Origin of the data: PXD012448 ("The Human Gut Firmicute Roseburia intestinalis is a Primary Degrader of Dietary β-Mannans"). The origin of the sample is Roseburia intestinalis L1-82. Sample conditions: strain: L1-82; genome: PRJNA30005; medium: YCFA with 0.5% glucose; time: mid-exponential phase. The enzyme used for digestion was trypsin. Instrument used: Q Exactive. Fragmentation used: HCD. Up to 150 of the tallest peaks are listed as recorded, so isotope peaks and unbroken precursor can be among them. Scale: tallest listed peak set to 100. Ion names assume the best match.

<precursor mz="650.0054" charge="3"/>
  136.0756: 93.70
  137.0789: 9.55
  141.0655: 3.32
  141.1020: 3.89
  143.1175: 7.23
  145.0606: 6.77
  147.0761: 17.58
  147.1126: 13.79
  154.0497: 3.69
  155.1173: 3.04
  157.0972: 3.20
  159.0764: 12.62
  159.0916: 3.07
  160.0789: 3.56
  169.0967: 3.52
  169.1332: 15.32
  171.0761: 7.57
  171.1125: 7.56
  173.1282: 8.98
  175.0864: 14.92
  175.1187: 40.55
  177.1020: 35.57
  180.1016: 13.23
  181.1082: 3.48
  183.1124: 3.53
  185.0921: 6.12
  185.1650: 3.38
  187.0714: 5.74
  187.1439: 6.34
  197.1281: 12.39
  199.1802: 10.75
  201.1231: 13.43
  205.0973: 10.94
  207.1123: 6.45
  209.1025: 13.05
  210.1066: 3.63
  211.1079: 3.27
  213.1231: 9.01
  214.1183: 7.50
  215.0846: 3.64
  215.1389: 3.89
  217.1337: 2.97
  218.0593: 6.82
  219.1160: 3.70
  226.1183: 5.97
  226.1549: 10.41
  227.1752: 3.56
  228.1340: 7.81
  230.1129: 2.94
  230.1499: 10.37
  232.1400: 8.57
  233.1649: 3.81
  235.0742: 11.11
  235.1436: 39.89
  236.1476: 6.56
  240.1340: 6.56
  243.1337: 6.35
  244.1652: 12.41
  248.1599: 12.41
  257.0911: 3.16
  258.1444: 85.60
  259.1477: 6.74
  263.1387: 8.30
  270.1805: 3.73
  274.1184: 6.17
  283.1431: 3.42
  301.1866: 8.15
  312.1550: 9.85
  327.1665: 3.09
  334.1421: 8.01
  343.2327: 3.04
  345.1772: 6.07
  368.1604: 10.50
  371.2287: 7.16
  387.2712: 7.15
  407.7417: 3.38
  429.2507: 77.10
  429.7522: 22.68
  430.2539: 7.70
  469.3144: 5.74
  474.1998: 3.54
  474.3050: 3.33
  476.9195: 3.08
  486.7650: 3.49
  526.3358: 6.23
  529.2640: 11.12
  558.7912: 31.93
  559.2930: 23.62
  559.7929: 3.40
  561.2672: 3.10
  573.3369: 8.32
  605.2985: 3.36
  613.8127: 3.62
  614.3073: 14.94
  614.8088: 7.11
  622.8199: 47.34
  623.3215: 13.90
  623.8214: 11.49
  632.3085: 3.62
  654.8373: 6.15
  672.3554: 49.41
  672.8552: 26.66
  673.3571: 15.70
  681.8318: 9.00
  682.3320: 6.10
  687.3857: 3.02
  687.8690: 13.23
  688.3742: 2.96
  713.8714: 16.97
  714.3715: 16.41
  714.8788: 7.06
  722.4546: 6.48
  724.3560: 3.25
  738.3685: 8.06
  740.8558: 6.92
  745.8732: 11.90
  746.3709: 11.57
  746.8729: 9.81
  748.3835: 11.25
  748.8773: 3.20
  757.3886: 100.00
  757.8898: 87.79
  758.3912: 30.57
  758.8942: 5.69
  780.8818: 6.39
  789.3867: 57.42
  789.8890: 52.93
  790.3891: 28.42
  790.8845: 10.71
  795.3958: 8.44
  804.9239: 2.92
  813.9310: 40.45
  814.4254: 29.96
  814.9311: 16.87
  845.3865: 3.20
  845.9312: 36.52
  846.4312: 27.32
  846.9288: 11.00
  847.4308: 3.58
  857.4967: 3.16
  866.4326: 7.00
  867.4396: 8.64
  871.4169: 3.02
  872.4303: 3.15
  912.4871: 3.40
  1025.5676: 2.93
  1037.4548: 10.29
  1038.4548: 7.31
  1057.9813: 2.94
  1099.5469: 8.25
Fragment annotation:
145.06 b2
175.12 y1
230.15 a3
240.13 b3-H2O
258.14 b3
259.15 b3 isotope
334.14 internal SM(ox)V
343.23 a4
371.23 b4
387.27 y3
429.25 y8 2+
429.75 y8 2+ isotope
430.25 y8 2+ 2nd isotope
486.77 y9 2+
558.79 y11 2+
559.29 y11 2+ isotope
559.79 y11 2+ 2nd isotope
573.34 y5
605.30 b6
613.81 y12-H2O 2+
614.31 y12-NH3 2+
614.81 y12-NH3 2+ isotope
622.82 y12 2+
623.32 y12 2+ isotope
623.82 y12 2+ 2nd isotope
672.36 y13 2+
672.86 y13 2+ isotope
673.36 y13 2+ 2nd isotope
713.87 y14-CH4SO 2+
714.37 y14-CH4SO 2+ isotope
714.88 y14-CH4SO 2+ 2nd isotope
745.87 y14 2+
746.37 y14 2+ isotope
746.87 y14 2+ 2nd isotope
757.39 y15-CH4SO 2+
757.89 y15-CH4SO 2+ isotope
758.39 y15-CH4SO 2+ 2nd isotope
758.89 y15-CH4SO 2+ 3rd isotope
780.88 y15-NH3 2+
789.39 y15 2+
789.89 y15 2+ isotope
790.39 y15 2+ 2nd isotope
790.88 y15 2+ 3rd isotope
813.93 y16-CH4SO 2+
814.43 y16-CH4SO 2+ isotope
814.93 y16-CH4SO 2+ 2nd isotope
845.93 y16 2+
846.43 y16 2+ isotope
846.93 y16 2+ 2nd isotope
847.43 y16 2+ 3rd isotope
857.50 y8
1099.55 y11-NH3
Putative IDs:
  SGILSM(ox)VQGSDGARGEVLR (99%)
Chemical formula: C79H138N26O29S | Calculated monoisotopic mass: 1946.9844 Da | Precursor mass error: +5.1 ppm | Matched intensity: 60% | Cleavages seen: 12 of 18 | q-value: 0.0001 | Protein match: Beta-ketoacyl-[acyl-carrier-protein] synthase III (fabHA, C7G5K6) | Location: 184-202 | Organism: Roseburia intestinalis | Neutral mass: 1946.994 Da